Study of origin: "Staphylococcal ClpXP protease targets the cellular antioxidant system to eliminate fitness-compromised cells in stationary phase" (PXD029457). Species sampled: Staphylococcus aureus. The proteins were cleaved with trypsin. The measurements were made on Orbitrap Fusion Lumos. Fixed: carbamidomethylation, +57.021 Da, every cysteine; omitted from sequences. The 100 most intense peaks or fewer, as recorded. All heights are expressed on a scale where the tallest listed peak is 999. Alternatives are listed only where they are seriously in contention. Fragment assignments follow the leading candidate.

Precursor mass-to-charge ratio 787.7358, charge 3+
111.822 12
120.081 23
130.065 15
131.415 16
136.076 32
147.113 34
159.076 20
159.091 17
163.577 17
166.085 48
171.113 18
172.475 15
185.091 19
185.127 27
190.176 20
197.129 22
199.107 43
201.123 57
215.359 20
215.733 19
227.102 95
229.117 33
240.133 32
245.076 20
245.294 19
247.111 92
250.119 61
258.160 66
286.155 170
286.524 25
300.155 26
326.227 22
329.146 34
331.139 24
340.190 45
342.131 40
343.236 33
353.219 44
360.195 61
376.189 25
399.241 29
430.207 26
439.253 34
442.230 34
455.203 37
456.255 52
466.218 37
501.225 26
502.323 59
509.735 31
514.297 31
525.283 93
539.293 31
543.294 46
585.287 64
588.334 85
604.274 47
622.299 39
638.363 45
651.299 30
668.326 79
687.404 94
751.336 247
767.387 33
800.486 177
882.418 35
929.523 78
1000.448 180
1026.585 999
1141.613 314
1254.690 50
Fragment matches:
y_1 +K 147.113
y_5 588.334
y_6 +V 687.404
y_7 +L 800.486
y_8 +E 929.523
y_9 +P 1026.585
y_10 +D 1141.613
y_11 +L 1254.690
b_2 +VM[Oxidation] 247.111
b_3 +L 360.195
b_5 +FD 622.299
b_6 +E 751.336
y_5-NH3(2+) 286.155
b_5-H2O 604.274
int. SA 159.076
int. PT-CO 171.113
int. AL 185.127
int. PT 199.107
int. LD-CO 201.123
int. EP 227.102
int. LD 229.117
int. DE 245.076
int. ALD 300.155
int. VND 329.146
int. DEP 342.131
int. LFD 376.189
int. PELV 439.253
int. LVND 442.230
int. PTSALD 585.287
int. PELVND 668.326
imm(F) 120.081
Top candidate: VM[Oxidation]LFDEPTSALDPELVNDVLK (secure, 99%)
Elemental formula: C105H169N23O36S; Precursor error: +1.5 ppm; Backbone bonds with an ion: 12 of 20; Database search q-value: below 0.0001; Residues whose order the peaks leave open: V1-M2, F4-D5, P7-A10, N17-L20